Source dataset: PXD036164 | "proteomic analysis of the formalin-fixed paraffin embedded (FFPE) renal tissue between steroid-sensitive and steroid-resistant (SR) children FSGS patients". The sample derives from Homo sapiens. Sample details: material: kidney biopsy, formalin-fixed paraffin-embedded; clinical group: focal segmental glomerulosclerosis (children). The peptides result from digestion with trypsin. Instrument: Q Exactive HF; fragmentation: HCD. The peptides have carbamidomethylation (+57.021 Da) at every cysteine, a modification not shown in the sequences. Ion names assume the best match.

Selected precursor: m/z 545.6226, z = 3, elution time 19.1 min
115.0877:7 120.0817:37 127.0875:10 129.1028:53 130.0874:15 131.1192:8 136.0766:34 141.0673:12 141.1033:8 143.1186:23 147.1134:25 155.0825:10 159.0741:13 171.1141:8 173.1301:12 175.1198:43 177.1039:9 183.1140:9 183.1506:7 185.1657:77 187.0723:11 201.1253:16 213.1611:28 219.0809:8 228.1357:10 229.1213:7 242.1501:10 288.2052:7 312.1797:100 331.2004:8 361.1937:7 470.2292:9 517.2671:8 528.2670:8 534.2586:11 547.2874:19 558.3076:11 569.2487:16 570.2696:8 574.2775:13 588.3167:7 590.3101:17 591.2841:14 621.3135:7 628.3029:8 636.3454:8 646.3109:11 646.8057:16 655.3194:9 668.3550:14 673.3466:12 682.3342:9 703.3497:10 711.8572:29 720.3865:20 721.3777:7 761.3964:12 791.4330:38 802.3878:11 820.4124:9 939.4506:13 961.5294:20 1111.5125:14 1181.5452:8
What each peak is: 312.1797 [y2+], 185.1657 [a2+], 175.1198 [y1+], 120.0817 [imm(F)], 711.8572 [y12++], 213.1611 [b2+], 201.1253 [internal-EV-CO], 591.2841 [y10++], 939.4506 [y7+], 574.2775 [y4+], 673.3466 [y5+], 802.3878 [y6+], 534.2586 [y9++], 646.3109 [y11-H2O++], 242.1501 [internal-LQ], 470.2292 [y7++], 1181.5452 [y10+], 229.1213 [internal-EV]
Call: IVLQNGAHEVFN[Deamidated]HR
Confidence in the match: very high
Modifications: deamidation on N12
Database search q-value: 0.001
Measured neutral mass: 1633.846 Da
Residues whose order the peaks leave open: I1-V2, L3-Q4, G6-A7, F11-N12